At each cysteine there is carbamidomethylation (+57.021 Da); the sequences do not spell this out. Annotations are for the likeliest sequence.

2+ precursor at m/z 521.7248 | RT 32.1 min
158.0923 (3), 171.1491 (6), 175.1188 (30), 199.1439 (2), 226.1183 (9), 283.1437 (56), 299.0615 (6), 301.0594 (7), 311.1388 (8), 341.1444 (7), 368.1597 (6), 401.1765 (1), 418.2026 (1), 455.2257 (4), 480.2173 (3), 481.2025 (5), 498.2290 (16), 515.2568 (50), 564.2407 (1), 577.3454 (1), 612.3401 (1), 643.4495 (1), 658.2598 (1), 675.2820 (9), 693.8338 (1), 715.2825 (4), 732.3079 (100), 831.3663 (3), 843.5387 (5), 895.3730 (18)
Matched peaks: 175.1188 y1, 418.2026 y3, 515.2568 y4, 675.2820 y5, 732.3079 y6, 895.3730 y7, 311.1388 b2, 368.1597 b3, 158.0923 y1-NH3, 401.1765 y3-NH3, 498.2290 y4-NH3, 658.2598 y5-NH3, 715.2825 y6-NH3, 283.1437 a2, 226.1183 internal PQ, 341.1444 internal PQD
Peptide candidates:
#1 FYGCPQDR (confidence 99%)
Mods: only the fixed ones | Bonds covered: 6 of 7 | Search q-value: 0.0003 | Precursor neutral mass: 1041.435 Da | Order not shown by the fragments: Q6-D7

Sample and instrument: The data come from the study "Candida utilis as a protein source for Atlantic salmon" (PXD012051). Sampled organism(s): Salmo salar. Sample details: material: blood plasma. Protease used: trypsin. For these measurements the instrument was Q Exactive.